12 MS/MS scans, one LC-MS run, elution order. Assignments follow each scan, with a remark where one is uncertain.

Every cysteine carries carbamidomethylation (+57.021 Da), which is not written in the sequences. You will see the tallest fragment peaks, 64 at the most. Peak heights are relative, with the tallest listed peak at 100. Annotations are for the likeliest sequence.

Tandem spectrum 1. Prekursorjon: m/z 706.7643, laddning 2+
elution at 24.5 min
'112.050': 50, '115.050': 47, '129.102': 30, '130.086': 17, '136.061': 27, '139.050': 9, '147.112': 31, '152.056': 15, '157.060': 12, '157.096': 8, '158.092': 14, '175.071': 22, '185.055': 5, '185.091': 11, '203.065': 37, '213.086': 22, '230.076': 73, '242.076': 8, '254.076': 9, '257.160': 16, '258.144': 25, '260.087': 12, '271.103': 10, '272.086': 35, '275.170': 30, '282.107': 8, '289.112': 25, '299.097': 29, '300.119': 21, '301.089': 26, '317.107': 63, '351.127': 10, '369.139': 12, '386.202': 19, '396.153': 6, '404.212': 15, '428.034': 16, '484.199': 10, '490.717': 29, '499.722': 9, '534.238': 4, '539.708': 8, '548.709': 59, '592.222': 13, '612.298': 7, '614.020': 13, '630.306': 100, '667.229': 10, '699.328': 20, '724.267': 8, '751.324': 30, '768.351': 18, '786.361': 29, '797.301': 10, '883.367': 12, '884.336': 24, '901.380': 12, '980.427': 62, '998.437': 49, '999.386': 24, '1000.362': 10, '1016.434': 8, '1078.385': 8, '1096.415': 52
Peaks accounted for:
147.11  y1+
275.17  y2+
404.21  y3+
630.31  y5+
797.30  y6+
884.34  y7+
1096.42  y9+
548.71  y9++
592.22  y10++
115.05  b2+
230.08  b3+
317.11  b4+
129.10  y1-H2O+
130.09  y1-NH3+
257.16  y2-H2O+
258.14  y2-NH3+
386.20  y3-H2O+
612.30  y5-H2O+
699.33  y6-H3PO4+
786.36  y7-H3PO4+
901.38  y8-H3PO4+
998.44  y9-H3PO4+
499.72  y9-H3PO4++
539.71  y9-H2O++
299.10  b4-H2O+
396.15  b5-H2O+
289.11  a4+
157.10  SP-CO internal
175.07  DS-CO internal
185.06  DS-H2O internal
185.09  SP internal
203.07  DS internal
213.09  PD internal
242.08  GDS-H2O internal
260.09  GDS internal
282.11  DSP-H2O internal
300.12  DSP internal
484.20  PEEQ internal
Best hit: GGDSPDSS[Phospho]PEEQK
Probability correct: 98%
Also possible: none
PTMs: phosphorylation on S8
Formula: C52H82N15O29P
Mass error: -0.0 ppm
Bond coverage: 9 of 12

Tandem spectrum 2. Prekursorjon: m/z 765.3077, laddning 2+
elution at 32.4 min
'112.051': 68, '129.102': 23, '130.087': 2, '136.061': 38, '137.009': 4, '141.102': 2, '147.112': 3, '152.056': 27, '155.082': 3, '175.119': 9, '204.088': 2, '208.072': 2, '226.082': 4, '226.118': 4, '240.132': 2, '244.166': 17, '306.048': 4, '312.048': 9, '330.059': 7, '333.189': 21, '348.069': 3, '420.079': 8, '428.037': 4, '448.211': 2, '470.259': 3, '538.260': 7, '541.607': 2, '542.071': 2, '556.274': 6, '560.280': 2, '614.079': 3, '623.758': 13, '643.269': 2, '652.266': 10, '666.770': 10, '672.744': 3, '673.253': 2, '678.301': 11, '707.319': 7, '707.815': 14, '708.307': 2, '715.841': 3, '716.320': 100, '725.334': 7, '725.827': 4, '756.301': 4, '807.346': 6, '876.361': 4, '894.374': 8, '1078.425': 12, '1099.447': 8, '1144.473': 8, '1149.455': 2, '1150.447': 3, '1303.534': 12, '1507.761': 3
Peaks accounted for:
175.12  y1+
333.19  y3+
448.21  y4+
678.30  y6+
807.35  y7+
894.37  y8+
672.74  y12++
876.36  y8-H2O+
1078.43  y10-H3PO4+
1149.46  y11-H3PO4+
623.76  y12-H3PO4++
1303.53  y13-H3PO4+
652.27  y13-H3PO4++
538.26  b6-H3PO4+
1099.45  b11-H3PO4+
716.32  precursor-H3PO4++
756.30  precursor-H2O++
155.08  GP internal
226.12  GPA internal
Best hit: KGPAS[Phospho]DSETEDASR
Probability correct: 65%
Also possible: KGPASDS[Phospho]ETEDASR 30%
Positional isomers that this scan does not fully resolve.

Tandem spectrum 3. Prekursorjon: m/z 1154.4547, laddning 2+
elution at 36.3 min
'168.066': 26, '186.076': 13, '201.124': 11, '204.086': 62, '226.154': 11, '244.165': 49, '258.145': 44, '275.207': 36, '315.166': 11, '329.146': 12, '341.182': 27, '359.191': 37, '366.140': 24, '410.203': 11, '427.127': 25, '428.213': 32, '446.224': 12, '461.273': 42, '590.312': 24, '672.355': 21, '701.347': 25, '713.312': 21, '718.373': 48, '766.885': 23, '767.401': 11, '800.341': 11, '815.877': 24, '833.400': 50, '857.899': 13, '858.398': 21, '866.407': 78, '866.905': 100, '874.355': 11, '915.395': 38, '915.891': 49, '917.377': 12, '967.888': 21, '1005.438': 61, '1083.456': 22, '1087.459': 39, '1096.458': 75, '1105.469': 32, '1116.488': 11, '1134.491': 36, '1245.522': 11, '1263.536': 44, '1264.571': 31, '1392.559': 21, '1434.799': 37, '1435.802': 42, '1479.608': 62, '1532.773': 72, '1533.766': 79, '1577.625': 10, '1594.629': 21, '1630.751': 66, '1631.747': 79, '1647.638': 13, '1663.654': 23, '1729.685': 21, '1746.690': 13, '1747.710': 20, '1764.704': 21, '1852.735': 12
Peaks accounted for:
275.21  y2+
461.27  y4+
590.31  y5+
718.37  y6+
833.40  y7+
1005.44  y9+
1134.49  y10+
1263.54  y11+
1479.61  y13+
1594.63  y14+
258.15  b3+
359.19  b4+
446.22  b5+
701.35  y6-NH3+
1116.49  y10-H2O+
1245.52  y11-H2O+
1577.63  y14-NH3+
1663.65  y15-H3PO4+
1764.70  y16-H3PO4+
341.18  b4-H2O+
428.21  b5-H2O+
1105.47  precursor-H3PO4++
315.17  GEK internal
Best hit: TGVTSTS[Phospho]DSEEEGDDQEGEKK
Probability correct: 85%
Also possible: TGVTST[Phospho]SDSEEEGDDQEGEKK 10%
Positional isomers that this scan does not fully resolve.
PTMs: phosphorylation on S7
Formula: C86H139N24O48P
Mass error: +1.6 ppm
Bond coverage: 13 of 20

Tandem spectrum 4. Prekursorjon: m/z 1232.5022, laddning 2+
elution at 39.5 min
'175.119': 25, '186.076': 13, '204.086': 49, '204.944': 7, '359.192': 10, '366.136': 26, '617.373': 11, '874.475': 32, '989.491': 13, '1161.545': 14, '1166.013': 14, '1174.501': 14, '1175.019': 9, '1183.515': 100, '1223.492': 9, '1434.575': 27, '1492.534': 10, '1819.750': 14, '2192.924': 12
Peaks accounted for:
175.12  y1+
617.37  y5+
874.48  y7+
989.49  y8+
1161.55  y10+
359.19  b4+
1819.75  y16-H3PO4+
1183.52  precursor-H3PO4++
1223.49  precursor-H2O++
Best hit: TGVTSTS[Phospho]DSEEEGDDQEGEKKR
Probability correct: 40%
Also possible: TGVTSTSDS[Phospho]EEEGDDQEGEKKR 35%; TGVTS[Phospho]TSDSEEEGDDQEGEKKR 10%; TGVTST[Phospho]SDSEEEGDDQEGEKKR 5%
Positional isomers that this scan does not fully resolve.

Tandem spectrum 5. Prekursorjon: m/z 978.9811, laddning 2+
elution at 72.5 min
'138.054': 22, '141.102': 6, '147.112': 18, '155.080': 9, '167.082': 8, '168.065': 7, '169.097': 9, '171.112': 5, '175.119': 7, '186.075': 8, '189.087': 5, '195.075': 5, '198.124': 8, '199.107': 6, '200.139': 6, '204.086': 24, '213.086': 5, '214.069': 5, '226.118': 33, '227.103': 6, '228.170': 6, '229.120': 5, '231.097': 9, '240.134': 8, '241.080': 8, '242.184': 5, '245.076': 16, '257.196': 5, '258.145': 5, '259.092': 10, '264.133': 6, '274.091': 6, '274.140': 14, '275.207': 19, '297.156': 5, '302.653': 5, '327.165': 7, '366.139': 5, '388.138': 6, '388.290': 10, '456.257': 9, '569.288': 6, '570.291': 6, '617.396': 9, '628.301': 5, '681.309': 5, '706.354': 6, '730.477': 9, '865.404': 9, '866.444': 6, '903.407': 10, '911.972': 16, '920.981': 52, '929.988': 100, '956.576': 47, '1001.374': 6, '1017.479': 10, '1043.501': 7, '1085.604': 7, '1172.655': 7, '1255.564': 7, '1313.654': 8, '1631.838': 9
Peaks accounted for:
147.11  y1+
275.21  y2+
388.29  y3+
617.40  y5+
730.48  y6+
956.58  y8+
1085.60  y9+
1172.66  y10+
865.40  y15++
228.17  b2+
1001.37  b9+
257.20  y2-H2O+
903.41  b9-H3PO4+
929.99  precursor-H3PO4++
569.29  PELTQ internal
Best hit: KVS[Phospho]SSSESEPELTQLKK
Probability correct: 25%
Also possible: KVSS[Phospho]SSESEPELTQLKK 25%; KVSSSS[Phospho]ESEPELTQLKK 20%; KVSSS[Phospho]SESEPELTQLKK 20%
Positional isomers that this scan does not fully resolve.

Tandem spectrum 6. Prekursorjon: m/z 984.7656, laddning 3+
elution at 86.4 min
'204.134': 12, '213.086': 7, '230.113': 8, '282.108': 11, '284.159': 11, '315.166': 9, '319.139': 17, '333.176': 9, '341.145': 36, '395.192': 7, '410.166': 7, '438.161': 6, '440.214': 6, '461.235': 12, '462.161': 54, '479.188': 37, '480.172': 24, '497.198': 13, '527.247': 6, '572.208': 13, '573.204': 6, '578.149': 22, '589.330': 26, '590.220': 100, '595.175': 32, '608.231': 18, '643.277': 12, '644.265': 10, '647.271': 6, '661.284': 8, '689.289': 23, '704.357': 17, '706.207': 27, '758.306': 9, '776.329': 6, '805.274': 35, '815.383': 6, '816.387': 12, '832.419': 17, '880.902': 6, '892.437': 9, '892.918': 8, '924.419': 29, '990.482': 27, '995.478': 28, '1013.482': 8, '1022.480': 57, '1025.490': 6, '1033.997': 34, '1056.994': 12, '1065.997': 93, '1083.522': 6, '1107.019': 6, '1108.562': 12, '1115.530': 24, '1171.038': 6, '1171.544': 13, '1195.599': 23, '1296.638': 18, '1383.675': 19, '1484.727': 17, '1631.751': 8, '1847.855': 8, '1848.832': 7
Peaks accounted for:
204.13  y2+
333.18  y3+
461.24  y4+
589.33  y5+
704.36  y6+
832.42  y7+
995.48  y8+
1108.56  y9+
1195.60  y10+
1296.64  y11+
1383.68  y12+
1484.73  y13+
1631.75  y14+
816.39  y14++
880.90  y15++
924.42  y16++
1022.48  y18++
1066.00  y19++
1115.53  y20++
595.18  b5+
315.17  y3-H2O+
815.38  y7-NH3+
990.48  y18-CH4SO++
1013.48  y18-H2O++
1034.00  y19-CH4SO++
1056.99  y19-H2O++
1107.02  y20-NH3++
1171.04  y21-NH3++
497.20  b5-H3PO4+
578.15  b5-NH3+
706.21  b6-NH3+
805.27  b7-NH3+
213.09  PD internal
284.16  VSP internal
341.15  PDQ internal
440.21  PDQV internal
527.25  PDQVS internal
661.28  PVSEM[Oxidation]T internal
1171.54  y21-NH3++ iso1
Best hit: QSS[Phospho]PDQVSPVSEM[Oxidation]TSTSLYQDKQEGK
Probability correct: 75%
Also possible: QS[Phospho]SPDQVSPVSEM[Oxidation]TSTSLYQDKQEGK 25%
Positional isomers that this scan does not fully resolve.

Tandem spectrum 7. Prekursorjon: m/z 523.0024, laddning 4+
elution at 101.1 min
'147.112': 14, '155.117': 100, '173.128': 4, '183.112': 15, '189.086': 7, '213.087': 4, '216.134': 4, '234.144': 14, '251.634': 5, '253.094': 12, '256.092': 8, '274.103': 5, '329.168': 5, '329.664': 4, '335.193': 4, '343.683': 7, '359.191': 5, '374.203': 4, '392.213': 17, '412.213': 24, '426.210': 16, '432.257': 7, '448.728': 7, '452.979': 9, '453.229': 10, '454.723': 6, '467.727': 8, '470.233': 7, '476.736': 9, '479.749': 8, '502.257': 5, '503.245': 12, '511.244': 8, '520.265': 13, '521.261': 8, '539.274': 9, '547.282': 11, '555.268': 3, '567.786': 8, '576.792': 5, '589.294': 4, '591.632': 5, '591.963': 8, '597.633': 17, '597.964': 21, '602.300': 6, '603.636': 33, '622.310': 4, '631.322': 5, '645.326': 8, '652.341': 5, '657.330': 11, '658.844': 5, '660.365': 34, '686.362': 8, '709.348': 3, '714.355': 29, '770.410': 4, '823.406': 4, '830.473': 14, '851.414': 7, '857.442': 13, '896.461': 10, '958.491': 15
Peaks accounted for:
147.11  y1+
234.14  y2+
335.19  y3+
392.21  y4+
520.27  y5+
657.33  y6+
329.17  y6++
770.41  y7+
857.44  y8+
958.49  y9+
479.75  y9++
603.64  y16+++
452.98  y16++++
216.13  y2-H2O+
374.20  y4-H2O+
502.26  y5-H2O+
503.25  y5-NH3+
251.63  y5-H2O++
539.27  y10-H2O++
183.11  b2-H3PO4+
652.34  b6-H3PO4+
896.46  b8-H3PO4+
448.73  b8-H3PO4++
567.79  b10-H3PO4++
253.09  a2+
470.23  PDRT internal
714.36  PDRTPF internal
453.23  y16++++ iso1
Best hit: S[Phospho]LPDRTPFHTSLHQGTSK
Probability correct: 60%
Also possible: SLPDRT[Phospho]PFHTSLHQGTSK 40%
Positional isomers that this scan does not fully resolve.

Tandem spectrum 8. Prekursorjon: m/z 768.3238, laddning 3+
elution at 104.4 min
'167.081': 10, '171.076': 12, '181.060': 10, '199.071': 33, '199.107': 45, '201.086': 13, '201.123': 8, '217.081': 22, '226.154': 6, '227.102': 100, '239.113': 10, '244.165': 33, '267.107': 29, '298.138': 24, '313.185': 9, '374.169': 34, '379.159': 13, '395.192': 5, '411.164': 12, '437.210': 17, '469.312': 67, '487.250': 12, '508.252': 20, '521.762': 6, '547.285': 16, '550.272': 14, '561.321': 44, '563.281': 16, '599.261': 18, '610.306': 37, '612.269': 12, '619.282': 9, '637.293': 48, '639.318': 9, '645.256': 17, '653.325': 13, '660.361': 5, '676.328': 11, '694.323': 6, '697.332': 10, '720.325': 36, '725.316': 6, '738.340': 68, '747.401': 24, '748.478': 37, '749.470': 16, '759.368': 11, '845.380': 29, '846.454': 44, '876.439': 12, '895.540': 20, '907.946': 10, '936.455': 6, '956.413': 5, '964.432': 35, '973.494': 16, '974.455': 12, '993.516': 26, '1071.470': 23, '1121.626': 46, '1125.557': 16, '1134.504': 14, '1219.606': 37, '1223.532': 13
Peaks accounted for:
244.17  y2+
411.16  y3+
645.26  y5+
845.38  y7+
1071.47  y9+
267.11  b2+
437.21  b4+
508.25  b5+
637.29  b6+
738.34  b7+
964.43  b9+
226.15  y2-H2O+
313.19  y3-H3PO4+
547.29  y5-H3PO4+
660.36  y6-H3PO4+
747.40  y7-H3PO4+
876.44  y8-H3PO4+
956.41  y8-H2O+
973.49  y9-H3PO4+
487.25  y9-H3PO4++
619.28  b6-H2O+
720.33  b7-H2O+
1134.50  b11-H3PO4+
239.11  a2+
Best hit: HEGLAETPETS[Phospho]PESLSFS[Phospho]PK
Probability correct: 85%
Also possible: HEGLAETPET[Phospho]SPESLSFS[Phospho]PK 10%
Positional isomers that this scan does not fully resolve.
PTMs: phosphorylation on S11 and phosphorylation on S18
Formula: C93H145N23O41P2
Mass error: +2.3 ppm
Bond coverage: 11 of 19

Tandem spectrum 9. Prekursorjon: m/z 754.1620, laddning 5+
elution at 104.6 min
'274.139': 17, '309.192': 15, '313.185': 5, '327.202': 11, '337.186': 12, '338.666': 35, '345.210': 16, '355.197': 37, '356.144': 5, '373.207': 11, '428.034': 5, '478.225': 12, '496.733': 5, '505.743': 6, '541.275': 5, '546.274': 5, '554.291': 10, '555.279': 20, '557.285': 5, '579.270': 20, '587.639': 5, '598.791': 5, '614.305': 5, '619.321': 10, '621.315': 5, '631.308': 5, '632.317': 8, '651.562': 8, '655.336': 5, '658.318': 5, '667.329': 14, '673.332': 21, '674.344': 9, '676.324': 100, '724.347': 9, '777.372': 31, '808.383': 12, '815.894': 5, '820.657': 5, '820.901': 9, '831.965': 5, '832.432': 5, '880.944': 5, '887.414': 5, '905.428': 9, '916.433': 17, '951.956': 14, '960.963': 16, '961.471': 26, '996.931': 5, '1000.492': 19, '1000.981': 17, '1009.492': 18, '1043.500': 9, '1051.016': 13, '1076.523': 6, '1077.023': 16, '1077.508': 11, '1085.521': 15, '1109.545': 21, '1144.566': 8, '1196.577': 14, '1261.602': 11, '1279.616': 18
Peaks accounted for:
478.23  y4+
579.27  y5+
676.32  y6+
338.67  y6++
777.37  y7+
905.43  y8+
960.96  y16++
1009.49  y17++
673.33  y17+++
274.14  b3+
373.21  b4+
658.32  y6-H2O+
887.41  y8-H2O+
951.96  y16-H2O++
1000.98  y17-NH3++
1051.02  y18-H3PO4++
355.20  b4-H2O+
554.29  b12-NH3++
345.21  a4+
309.19  KTP-H2O internal
313.19  PSK internal
327.20  KTP internal
356.14  PEE internal
961.47  y16++ iso1
Best hit: ATTVPGSPSKTPEEVST[Phospho]PPEEDRLYLQTPTSSER
Probability correct: 45%
Also possible: ATTVPGSPSKT[Phospho]PEEVSTPPEEDRLYLQTPTSSER 20%; ATTVPGS[Phospho]PSKTPEEVSTPPEEDRLYLQTPTSSER 10%; ATTVPGSPS[Phospho]KTPEEVSTPPEEDRLYLQTPTSSER 10%; anything else 15%
Positional isomers that this scan does not fully resolve.

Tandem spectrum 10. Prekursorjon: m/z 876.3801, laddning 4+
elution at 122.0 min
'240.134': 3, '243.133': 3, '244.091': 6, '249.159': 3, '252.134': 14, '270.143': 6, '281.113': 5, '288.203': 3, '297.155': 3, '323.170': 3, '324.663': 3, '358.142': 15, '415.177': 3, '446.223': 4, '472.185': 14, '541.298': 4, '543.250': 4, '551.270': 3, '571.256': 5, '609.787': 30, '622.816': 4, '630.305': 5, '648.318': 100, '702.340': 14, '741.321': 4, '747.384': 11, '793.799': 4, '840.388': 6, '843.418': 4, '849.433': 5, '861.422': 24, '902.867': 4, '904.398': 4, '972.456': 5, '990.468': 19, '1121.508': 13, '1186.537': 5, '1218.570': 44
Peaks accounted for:
551.27  y5+
648.32  y6+
324.66  y6++
747.38  y7+
861.42  y8+
990.47  y9+
1121.51  y10+
1218.57  y11+
609.79  y11++
446.22  y4-H2O+
630.31  y6-H2O+
843.42  y8-H2O+
972.46  y9-H2O+
902.87  b17-H3PO4++
243.13  IE internal
244.09  EN internal
252.13  PTA-H2O internal
270.14  PTA internal
358.14  PME internal
472.19  PMEN internal
571.26  PMENV internal
Best hit: GGDS[Phospho]PDSS[Phospho]PEEQKSVIEIPTAPMENVPSTESK
Probability correct: 40%
Also possible: GGDS[Phospho]PDSSPEEQKS[Phospho]VIEIPTAPMENVPSTESK 15%; GGDSPDSS[Phospho]PEEQKS[Phospho]VIEIPTAPMENVPSTESK 10%; GGDS[Phospho]PDS[Phospho]SPEEQKSVIEIPTAPMENVPSTESK 10%; anything else 25%
Positional isomers that this scan does not fully resolve.

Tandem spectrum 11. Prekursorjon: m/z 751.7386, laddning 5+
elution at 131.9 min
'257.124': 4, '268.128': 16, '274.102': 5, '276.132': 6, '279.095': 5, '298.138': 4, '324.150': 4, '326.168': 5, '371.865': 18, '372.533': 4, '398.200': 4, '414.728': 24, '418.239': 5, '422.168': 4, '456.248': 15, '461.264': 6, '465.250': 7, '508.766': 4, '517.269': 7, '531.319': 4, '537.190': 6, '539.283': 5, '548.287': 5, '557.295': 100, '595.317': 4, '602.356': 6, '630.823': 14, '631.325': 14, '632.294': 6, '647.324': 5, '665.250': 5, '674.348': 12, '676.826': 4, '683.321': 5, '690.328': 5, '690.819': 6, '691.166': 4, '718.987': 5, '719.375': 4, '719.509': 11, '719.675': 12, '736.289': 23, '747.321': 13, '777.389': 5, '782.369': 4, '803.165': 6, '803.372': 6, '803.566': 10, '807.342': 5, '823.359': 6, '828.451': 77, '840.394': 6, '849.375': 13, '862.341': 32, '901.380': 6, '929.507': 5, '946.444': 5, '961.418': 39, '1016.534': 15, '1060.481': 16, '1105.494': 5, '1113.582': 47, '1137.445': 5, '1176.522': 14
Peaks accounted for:
418.24  y3+
531.32  y4+
602.36  y5+
828.45  y7+
414.73  y7++
929.51  y8+
465.25  y8++
1016.53  y9+
508.77  y9++
1113.58  y10+
557.30  y10++
371.87  y10+++
630.82  y11++
674.35  y12++
782.37  y14++
276.13  b3+
456.25  y8-H2O++
548.29  y10-H2O++
274.10  ADS internal
298.14  PEA internal
631.33  y11++ iso1
Best hit: GFADSLEQTNHEKDSESSNDDTSFPSTPEAIKDR
Probability correct: 90%
Also possible: none
PTMs: none
Formula: C155H236N44O65
Mass error: +1.4 ppm
Bond coverage: 11 of 33

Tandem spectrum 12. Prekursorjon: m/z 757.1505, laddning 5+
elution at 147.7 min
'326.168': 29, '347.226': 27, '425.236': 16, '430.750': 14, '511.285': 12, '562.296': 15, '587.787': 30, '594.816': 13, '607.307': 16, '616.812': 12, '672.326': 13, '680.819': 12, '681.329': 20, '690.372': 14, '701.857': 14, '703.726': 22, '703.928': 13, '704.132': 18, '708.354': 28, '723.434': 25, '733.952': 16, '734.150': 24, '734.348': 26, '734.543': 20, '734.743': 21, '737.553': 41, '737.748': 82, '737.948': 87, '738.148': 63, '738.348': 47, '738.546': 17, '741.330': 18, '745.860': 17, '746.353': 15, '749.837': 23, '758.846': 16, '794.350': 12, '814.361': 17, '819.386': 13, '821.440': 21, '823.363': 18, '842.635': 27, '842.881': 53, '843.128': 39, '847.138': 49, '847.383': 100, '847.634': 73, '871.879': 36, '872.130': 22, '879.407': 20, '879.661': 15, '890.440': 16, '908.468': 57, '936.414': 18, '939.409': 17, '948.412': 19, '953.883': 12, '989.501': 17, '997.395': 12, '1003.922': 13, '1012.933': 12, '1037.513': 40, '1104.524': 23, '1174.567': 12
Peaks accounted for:
347.23  y3+
607.31  y5+
708.35  y6+
821.44  y7+
908.47  y8+
1037.51  y9+
1174.57  y10+
587.79  y10++
680.82  y12++
953.88  y16++
997.40  y17++
511.29  b5+
723.43  b7+
430.75  b8++
594.82  b11++
701.86  b13++
758.85  y14-H3PO4++
823.36  y15-H3PO4++
948.41  y17-H3PO4++
1012.93  y18-H3PO4++
737.55  precursor-H3PO4^5
326.17  PDL internal
425.24  PDLV internal
562.30  PDLVH internal
737.75  precursor-H3PO4^5 iso1
737.95  precursor-H3PO4^5 iso2
738.15  precursor-H3PO4^5 iso3
Best hit: VAKPDLVHQEAVDKEESYES[Phospho]SGEHESLTMESLK
Probability correct: 55%
Also possible: VAKPDLVHQEAVDKEESYESS[Phospho]GEHESLTMESLK 45%
Positional isomers that this scan does not fully resolve.

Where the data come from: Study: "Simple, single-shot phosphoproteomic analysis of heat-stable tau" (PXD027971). Species in the dataset: Macaca mulatta and Rattus norvegicus. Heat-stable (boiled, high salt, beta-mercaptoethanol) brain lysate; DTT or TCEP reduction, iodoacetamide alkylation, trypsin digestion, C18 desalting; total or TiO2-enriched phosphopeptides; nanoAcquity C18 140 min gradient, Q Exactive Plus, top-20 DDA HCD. Recorded for this sample: material: dorsolateral prefrontal cortex; time: 19.5 years of age; age group: aged, low tau phosphorylation; extract: heat-stable fraction, TiO2 phosphopeptide enrichment. Proteolysis was carried out with trypsin.